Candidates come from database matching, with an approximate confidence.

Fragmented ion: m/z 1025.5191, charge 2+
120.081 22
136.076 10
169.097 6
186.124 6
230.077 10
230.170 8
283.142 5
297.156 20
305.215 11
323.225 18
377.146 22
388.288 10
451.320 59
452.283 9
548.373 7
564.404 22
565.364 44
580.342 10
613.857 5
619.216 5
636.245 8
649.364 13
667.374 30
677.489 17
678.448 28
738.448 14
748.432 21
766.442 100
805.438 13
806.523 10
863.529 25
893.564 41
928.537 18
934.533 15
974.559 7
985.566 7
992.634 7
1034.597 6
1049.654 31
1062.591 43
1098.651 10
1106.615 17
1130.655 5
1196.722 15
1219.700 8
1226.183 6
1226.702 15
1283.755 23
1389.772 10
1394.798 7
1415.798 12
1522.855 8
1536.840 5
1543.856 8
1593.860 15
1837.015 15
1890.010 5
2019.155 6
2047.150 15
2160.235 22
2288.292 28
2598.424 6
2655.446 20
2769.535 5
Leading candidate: NDFMGAMSFGVSELLK[TMTpro]
P(correct): 99%
Mods: a TMTpro tag on K16; Elemental formula: C85[13C]7H145N19[15N]2O27S2; Precursor error: +0.0 ppm; Matched intensity: 28%; Cleavages seen: 11 of 15
Fragment annotation:
120.081 22 Imm-F
136.076 10 none
169.097 6 none
186.124 6 none
230.077 10 b2
230.170 8 none
283.142 5 none
297.156 20 none
305.215 11 intact tag
323.225 18 none
377.146 22 b3
388.288 10 none
451.320 59 y1
452.283 9 none
548.373 7 none
564.404 22 y2
565.364 44 none
580.342 10 none
613.857 5 none
619.216 5 b6-NH3
636.245 8 b6
649.364 13 none
667.374 30 none
677.489 17 y3
678.448 28 none
738.448 14 none
748.432 21 none
766.442 100 none
805.438 13 none
806.523 10 none
863.529 25 none
893.564 41 y5
928.537 18 none
934.533 15 none
974.559 7 none
985.566 7 none
992.634 7 y6
1034.597 6 none
1049.654 31 y7
1062.591 43 none
1098.651 10 none
1106.615 17 none
1130.655 5 none
1196.722 15 y8
1219.700 8 none
1226.183 6 none
1226.702 15 none
1283.755 23 y9
1389.772 10 none
1394.798 7 none
1415.798 12 none
1522.855 8 none
1536.840 5 none
1543.856 8 none
1593.860 15 none
1837.015 15 none
1890.010 5 none
2019.155 6 none
2047.150 15 none
2160.235 22 none
2288.292 28 none
2598.424 6 none
2655.446 20 none
2769.535 5 none

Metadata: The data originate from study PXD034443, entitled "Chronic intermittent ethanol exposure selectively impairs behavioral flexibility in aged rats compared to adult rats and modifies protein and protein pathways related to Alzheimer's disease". The sample was obtained from Rattus norvegicus. The digestion used trypsin. The mass spectrometer was Q Exactive HF.